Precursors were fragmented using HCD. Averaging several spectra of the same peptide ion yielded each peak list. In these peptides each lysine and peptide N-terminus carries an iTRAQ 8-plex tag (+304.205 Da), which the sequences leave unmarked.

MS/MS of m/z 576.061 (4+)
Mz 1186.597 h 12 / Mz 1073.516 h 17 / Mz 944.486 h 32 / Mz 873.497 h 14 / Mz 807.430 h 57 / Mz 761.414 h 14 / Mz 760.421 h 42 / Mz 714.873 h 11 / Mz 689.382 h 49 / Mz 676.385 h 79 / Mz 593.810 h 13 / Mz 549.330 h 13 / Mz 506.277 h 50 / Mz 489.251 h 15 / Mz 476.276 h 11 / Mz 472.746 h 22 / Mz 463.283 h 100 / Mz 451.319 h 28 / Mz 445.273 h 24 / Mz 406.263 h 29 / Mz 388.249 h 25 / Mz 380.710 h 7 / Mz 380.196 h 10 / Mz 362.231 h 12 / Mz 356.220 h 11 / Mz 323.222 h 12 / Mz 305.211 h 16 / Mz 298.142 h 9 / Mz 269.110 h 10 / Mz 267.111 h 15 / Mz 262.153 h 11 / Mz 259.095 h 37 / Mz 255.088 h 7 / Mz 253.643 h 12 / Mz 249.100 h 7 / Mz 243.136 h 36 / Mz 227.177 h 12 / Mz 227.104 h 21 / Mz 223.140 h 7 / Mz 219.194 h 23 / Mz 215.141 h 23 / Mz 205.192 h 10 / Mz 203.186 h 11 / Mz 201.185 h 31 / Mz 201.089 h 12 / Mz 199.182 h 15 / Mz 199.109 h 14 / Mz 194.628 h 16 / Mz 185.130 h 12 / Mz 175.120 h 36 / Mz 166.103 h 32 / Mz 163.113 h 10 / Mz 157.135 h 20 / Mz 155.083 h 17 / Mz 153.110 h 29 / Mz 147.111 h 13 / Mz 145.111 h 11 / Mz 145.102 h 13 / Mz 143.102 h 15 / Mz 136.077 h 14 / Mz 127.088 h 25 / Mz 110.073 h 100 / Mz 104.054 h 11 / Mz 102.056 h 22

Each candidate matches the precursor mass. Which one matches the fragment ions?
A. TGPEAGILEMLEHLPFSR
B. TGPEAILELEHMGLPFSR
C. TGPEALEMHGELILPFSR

TGPEAILELEHMGLPFSR (B). Match counts for b and y ions: 8 for A, 16 for B and 10 for C.

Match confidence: 99%
Matched peaks:
ion	m/z
Imm-E	102.056
Imm-M	104.054
Imm-H	110.073
int(GP-CO)	127.088
int(GP)	155.083
int(AI-CO)	157.135
y1	175.120
int(AI)	185.130
int(PE-CO)	199.109
int(IL-CO)	199.182
int(EA)	201.089
int(LE-CO)	215.141
int(PE)	227.104
int(IL)	227.177
int(LE)	243.136
int(EH-H2O)	249.100
y4^2	253.643
y2	262.153
int(EH)	267.111
int(HM)	269.110
int(PEA)	298.142
whole tag	305.211
int(ILE)	356.220
int(LEH)	380.196
b1	406.263
b2-H2O	445.273
b2	463.283
y8^2	472.746
y4-NH3	489.251
y4	506.277
y10^2	593.810
y6	676.385
b4	689.382
y12^2	714.873
b5	760.421
b5 iso1	761.414
y7	807.430
b6	873.497
y8	944.486
y9	1073.516